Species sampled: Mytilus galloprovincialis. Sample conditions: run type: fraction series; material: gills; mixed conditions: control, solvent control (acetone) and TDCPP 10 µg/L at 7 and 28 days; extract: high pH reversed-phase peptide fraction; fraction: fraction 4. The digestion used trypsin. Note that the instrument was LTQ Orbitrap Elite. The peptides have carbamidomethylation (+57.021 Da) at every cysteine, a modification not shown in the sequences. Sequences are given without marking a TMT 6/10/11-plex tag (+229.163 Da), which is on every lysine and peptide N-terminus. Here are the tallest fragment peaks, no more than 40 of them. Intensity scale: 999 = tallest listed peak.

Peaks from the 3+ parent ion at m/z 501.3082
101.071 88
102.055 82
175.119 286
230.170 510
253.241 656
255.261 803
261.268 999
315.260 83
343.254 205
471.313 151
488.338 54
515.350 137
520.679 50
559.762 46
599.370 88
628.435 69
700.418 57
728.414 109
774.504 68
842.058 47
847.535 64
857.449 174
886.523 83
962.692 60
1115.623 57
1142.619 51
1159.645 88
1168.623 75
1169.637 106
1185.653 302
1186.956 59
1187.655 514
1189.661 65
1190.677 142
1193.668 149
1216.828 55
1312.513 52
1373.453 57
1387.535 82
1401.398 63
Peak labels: 101.071 -> imm. Q, 102.055 -> imm. E, 175.119 -> y1, 230.170 -> cleaved tag, 315.260 -> a1, 343.254 -> b1, 471.313 -> b2, 515.350 -> y2-NH3, 599.370 -> b3, 628.435 -> y3-NH3, 700.418 -> a4, 728.414 -> b4, 774.504 -> y4, 857.449 -> b5, 886.523 -> y5-NH3
Ranked matches:
- IQQEELKR (prob. 99%)
Modifications: only the fixed ones
Calculated mass: 1500.9030 Da
Mass error: -0.1 ppm
Share of listed intensity explained: 32%
Stretches of unproven order: L6-K7